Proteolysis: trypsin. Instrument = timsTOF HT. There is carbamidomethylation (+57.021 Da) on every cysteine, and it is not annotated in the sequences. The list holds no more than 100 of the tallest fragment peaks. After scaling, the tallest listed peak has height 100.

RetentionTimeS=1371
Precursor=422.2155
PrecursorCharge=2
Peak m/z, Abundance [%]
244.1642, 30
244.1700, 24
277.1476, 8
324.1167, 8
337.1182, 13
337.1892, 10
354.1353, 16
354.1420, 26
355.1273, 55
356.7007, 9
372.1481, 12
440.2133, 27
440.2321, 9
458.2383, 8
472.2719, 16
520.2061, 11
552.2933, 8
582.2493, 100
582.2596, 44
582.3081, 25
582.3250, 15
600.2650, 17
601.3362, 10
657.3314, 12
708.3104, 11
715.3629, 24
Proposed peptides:
  GQEGIDPK, very weak, 35%
  QGEGIDPK, very weak, 25%
Two adjacent residues could be the other way round.
What each peak is under the best match: 244.1642: y2, 354.1420: b4-H2O, 355.1273: b4-NH3, 372.1481: b4, 472.2719: y4, 582.2493: b6-H2O, 600.2650: b6